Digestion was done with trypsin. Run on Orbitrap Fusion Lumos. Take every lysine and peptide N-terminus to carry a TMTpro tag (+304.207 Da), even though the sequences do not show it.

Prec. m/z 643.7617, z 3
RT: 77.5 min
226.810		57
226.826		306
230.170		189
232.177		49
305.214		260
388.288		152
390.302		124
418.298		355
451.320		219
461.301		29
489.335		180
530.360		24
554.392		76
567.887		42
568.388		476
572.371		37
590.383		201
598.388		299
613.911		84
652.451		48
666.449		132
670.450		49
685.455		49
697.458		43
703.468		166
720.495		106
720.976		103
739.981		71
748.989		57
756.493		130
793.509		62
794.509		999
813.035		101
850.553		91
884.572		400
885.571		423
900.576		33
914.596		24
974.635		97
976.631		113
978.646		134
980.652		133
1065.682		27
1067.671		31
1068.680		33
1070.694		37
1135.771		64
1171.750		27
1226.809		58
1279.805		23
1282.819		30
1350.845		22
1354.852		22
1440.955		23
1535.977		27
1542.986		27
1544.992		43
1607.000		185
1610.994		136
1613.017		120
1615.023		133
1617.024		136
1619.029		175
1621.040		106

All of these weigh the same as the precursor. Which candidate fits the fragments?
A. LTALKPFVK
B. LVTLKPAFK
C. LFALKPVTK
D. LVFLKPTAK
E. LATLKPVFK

The answer is E.

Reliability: near certain, 99%
Ions assigned: y4 = 794.509 | b5++ = 568.388 | b1 = 418.298 | y2 = 598.388 | intact tag = 305.214 | y1 = 451.320 | b3 = 590.383 | b2 = 489.335 | b4 = 703.468 | b7++ = 666.449 | y8++ = 756.493 | a1 = 390.302 | y7++ = 720.976 | y5++ = 613.911 | b8++ = 739.981 | b5 = 1135.771 | y5 = 1226.809 | y6++ = 670.450 | b4-H2O = 685.455 | y3 = 697.458 | b3-H2O = 572.371 | internal KP = 530.360 | y7 = 1440.955